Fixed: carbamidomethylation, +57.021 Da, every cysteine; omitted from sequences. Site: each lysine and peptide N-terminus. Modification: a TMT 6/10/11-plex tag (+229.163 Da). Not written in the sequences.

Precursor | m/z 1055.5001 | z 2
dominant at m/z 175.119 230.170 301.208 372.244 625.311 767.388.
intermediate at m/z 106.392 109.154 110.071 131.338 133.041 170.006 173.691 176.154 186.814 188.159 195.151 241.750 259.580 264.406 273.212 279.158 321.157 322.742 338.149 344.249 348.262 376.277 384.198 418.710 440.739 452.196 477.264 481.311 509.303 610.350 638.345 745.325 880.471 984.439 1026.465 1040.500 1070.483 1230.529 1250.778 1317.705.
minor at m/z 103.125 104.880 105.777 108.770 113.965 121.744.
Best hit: AAHEEICTTNEGVMYR
Match confidence: 99%
Mods: only the fixed ones
Explained intensity: 60%
Bond coverage: 9 of 15
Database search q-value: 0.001
Neutral mass: 2108.986 Da
Residues the ladder does not order: T8-E11, G12-Y15
Explained peaks: cleaved tag (230.170) | b2 (372.244) | b1 (301.208) | y5 (625.311) | b5 (767.388) | y1 (175.119) | b3 (509.303) | b6 (880.471) | a1 (273.212) | b4 (638.345) | a2 (344.249) | imm H (110.071) | a3 (481.311) | y3-NH3 (452.196) | y9 (1070.483) | b7 (1040.500) | y10 (1230.529) | y2-NH3 (321.157) | a4 (610.350) | imm C(cam) (133.041)

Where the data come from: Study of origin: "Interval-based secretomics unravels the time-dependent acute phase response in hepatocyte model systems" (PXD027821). The sample comes from Homo sapiens. Recorded for this sample: material: secretome (cell culture supernatant). Peptides were produced with trypsin as the protease. What were the spectra measured on? Q Exactive.